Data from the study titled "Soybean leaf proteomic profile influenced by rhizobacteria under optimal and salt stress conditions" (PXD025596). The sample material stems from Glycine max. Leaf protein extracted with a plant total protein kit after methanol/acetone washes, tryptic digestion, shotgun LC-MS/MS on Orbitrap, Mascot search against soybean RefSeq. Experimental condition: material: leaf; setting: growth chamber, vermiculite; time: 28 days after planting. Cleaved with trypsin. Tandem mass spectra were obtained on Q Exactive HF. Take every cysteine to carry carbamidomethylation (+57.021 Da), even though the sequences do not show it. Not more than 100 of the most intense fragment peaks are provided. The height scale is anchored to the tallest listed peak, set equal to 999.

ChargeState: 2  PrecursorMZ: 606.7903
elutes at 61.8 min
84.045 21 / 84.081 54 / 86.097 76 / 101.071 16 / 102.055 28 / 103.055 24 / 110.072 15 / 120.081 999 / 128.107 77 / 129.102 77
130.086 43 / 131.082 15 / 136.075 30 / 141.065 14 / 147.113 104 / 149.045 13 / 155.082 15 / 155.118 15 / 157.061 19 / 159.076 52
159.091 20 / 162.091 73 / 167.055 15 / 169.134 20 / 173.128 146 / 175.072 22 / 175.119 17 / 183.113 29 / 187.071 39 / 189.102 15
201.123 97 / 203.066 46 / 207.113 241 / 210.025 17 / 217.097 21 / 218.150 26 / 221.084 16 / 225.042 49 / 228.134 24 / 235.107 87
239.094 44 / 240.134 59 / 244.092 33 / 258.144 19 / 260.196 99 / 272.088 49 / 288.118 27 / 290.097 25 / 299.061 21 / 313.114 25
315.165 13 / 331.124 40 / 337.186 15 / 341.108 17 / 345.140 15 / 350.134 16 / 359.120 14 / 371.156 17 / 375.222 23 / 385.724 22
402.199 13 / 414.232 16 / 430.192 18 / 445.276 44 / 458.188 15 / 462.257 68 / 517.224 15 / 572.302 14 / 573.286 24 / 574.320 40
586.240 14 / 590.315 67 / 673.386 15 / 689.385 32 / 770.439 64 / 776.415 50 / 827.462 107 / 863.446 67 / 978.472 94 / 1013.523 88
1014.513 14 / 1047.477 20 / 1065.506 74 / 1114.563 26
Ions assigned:
* 147.113 = y1 +K
* 260.196 = y2 +I
* 375.222 = y3 +D
* 462.257 = y4 +S
* 590.315 = y5 +Q
* 689.385 = y6 +V
* 776.415 = y7 +S
* 863.446 = y8 +S
* 978.472 = y9 +D
* 1065.506 = y10 +S
* 235.107 = b2 +FS
* 350.134 = b3 +D
* 129.102 = y1-H2O
* 130.086 = y1-NH3
* 572.302 = y5-H2O
* 573.286 = y5-NH3
* 217.097 = b2-H2O
* 207.113 = a2
* 157.061 = internal-SS-H2O
* 175.072 = internal-SS
* 203.066 = internal-SD
* 228.134 = internal-VQ
* 272.088 = internal-SDS-H2O
* 290.097 = internal-SDS
* 313.114 = internal-QSD-H2O
* 315.165 = internal-SVQ
* 331.124 = internal-QSD
* 402.199 = internal-SSVQ
* 430.192 = internal-VQSD
* 84.045 = Imm-Q-NH3
* 84.081 = Imm-K-NH3
* 86.097 = Imm-L/I
* 101.071 = Imm-Q
* 120.081 = Imm-F
Best candidate: FSDSSVQSDIK (99%)
Chemical formula: C51H81N13O21; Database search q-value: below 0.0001; Precursor neutral mass: 1211.566 Da; Stretches of unproven order: none